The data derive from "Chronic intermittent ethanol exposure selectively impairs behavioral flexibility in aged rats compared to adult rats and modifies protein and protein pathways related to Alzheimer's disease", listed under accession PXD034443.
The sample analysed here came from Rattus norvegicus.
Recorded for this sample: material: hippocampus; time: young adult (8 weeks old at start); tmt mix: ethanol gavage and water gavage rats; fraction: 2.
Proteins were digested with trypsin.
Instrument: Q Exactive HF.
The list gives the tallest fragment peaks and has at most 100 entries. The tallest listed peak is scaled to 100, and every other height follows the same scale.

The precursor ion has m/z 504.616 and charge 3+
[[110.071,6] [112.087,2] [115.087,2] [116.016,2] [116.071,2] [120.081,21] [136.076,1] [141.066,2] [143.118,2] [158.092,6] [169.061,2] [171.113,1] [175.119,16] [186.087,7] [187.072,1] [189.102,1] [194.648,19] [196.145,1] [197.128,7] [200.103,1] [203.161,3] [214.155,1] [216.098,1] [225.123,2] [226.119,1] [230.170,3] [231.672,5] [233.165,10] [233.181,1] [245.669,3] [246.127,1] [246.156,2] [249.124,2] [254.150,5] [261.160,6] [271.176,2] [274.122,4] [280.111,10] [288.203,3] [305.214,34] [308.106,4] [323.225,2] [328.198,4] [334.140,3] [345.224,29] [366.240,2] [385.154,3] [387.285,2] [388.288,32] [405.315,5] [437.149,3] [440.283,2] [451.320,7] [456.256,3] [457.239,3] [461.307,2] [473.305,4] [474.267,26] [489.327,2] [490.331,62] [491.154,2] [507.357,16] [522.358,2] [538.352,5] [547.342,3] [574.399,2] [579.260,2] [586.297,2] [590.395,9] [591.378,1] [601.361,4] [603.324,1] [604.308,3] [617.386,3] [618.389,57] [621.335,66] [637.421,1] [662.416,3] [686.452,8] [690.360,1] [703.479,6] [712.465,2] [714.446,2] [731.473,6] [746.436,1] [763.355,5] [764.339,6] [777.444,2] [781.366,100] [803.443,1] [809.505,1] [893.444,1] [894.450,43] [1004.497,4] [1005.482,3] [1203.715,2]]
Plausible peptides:
#1 K(+304.21)GQLC(+57.02)FEGLR, medium
#2 (+304.21)-KGQLC(+57.02)FEGLR, very low
Peak assignments, taking the likeliest candidate: 175.12 (y1), 288.20 (y2), 345.22 (y3), 474.27 (y4), 621.34 (y5), 781.37 (y6), 894.45 (y7), 490.33 (b2), 245.67 (b2(2+)), 618.39 (b3), 731.47 (b4), 366.24 (b4(2+)), 158.09 (y1-NH3), 271.18 (y2-NH3), 328.20 (y3-NH3), 456.26 (y4-H2O), 457.24 (y4-NH3), 603.32 (y5-H2O), 604.31 (y5-NH3), 763.36 (y6-H2O), 764.34 (y6-NH3), 1004.50 (y8-H2O), 1005.48 (y8-NH3), 473.31 (b2-NH3), 601.36 (b3-NH3), 714.45 (b4-NH3), 405.32 (a1), 590.40 (a3), 703.48 (a4), 143.12 (int(GL-CO)), 169.06 (int(EG-H2O)), 171.11 (int(GL)), 186.09 (int(GQ)), 187.07 (int(EG)), 246.13 (int(LC(+57.02)-CO)), 274.12 (int(LC(+57.02))), 280.11 (int(C(+57.02)F-CO)), 308.11 (int(C(+57.02)F)), 334.14 (int(FEG)), 437.15 (int(C(+57.02)FE)), 112.09 (immonium R-NH3), 120.08 (immonium F), 305.21 (intact tag)